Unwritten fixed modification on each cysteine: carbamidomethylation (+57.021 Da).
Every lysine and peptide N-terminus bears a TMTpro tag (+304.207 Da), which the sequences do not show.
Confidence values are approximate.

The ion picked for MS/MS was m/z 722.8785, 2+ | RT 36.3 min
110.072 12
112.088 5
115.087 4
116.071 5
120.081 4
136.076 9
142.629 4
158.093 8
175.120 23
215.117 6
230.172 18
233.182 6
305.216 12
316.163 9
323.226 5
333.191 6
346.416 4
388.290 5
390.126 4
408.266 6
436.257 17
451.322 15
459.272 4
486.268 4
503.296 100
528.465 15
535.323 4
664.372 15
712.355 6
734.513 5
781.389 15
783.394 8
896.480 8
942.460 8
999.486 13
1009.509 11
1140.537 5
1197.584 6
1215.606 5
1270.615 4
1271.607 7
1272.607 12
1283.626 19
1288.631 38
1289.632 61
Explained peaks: y(1)+ +R at 175.12; y(3)+ +TG at 333.19; y(5)+ +GL at 503.30; y(7)+ +YD at 781.39; y(9)+ +VE at 1009.51; b(1)+ +M at 436.26; b(2)+ +V at 535.32; b(3)+ +E at 664.37; b(5)+ +YD at 942.46; b(6)+ +G at 999.49; y(1)-NH3+ at 158.09; y(2)-NH3+ at 215.12; y(3)-NH3+ at 316.16; y(5)-NH3+ at 486.27; a(1)+ at 408.27; R-NH3 immonium at 112.09; Y immonium at 136.08; intact tag at 305.22
Putative peptide: MVEYDGLTGR - confident, 99%
PTMs: only the fixed ones; Matched intensity: 48%; Bond coverage: 7 of 9; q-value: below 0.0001; Protein: Glutamate receptor ionotropic, kainate 5 (Grik5, Q61626); Taxon: Mus musculus; Precursor neutral mass: 1443.742 Da; Stretches of unproven order: Y4-D5, T8-G9
Probable second peptide in the scan: EYDALVK/2 at m/z 723.43, with y(1)+ at 451.32; b(3)+ at 712.36; y(4)+ at 734.51; b(4)+ at 783.39; b(5)+ at 896.48

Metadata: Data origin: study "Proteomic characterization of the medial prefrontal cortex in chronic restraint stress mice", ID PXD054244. Taxon: Mus musculus. Sample details: material: medial prefrontal cortex. Digest: trypsin. The instrument used was Orbitrap Fusion Lumos.